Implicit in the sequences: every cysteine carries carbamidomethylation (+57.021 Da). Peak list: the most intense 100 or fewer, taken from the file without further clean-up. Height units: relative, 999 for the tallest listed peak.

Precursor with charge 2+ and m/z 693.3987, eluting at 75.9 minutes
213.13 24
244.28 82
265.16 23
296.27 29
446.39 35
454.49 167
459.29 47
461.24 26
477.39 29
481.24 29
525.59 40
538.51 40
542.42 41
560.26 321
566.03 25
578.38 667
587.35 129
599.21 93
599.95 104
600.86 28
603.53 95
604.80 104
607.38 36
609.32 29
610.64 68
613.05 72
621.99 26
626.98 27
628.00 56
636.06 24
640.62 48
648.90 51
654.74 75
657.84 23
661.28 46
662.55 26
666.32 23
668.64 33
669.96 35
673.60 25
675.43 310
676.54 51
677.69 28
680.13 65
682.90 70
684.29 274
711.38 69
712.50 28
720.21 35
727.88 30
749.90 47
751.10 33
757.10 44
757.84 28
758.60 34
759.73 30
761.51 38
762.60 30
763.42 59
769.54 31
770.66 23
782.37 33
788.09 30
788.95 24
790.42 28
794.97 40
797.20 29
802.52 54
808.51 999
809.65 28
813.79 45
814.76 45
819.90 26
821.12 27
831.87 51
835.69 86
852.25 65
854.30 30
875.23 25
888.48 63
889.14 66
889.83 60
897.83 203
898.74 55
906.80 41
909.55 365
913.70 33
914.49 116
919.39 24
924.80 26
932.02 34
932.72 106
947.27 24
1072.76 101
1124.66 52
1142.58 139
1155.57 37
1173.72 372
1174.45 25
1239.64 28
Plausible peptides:
1) LVTYTPAWPLPK - very strong, 99%
PTMs: none | Elemental formula: C69H104N14O16 | Theoretical neutral mass: 1384.7755 Da | Mass error: +5.3 ppm | Matched intensity: 57% | Bonds covered: 8 of 11 | Observed mass: 1384.783 Da
Labelled peaks: b2 213.13, y2 244.28, b3-H2O 296.27, y4 454.49, b4-H2O 459.29, b4 477.39, b5-H2O 560.26, b5 578.38, y10++ 587.35, b6 675.43, b6 M+1 676.54, prec-H2O++ 684.29, y6 711.38, y6 M+1 712.50, y7 808.51, y7 M+1 809.65, y8 909.55, b8-H2O 914.49, b8 932.72, y9 1072.76, b10-H2O 1124.66, b10 1142.58, y10 1173.72, b11 1239.64

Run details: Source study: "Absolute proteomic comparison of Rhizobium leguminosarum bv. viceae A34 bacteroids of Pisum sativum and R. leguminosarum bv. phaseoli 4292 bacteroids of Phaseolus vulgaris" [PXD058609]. Experimental condition: material: root nodule bacteroids. Protein digestion was performed with trypsin. Acquisition: CID on LTQ Orbitrap. MS2 resolution: low (0.5 m/z tolerance).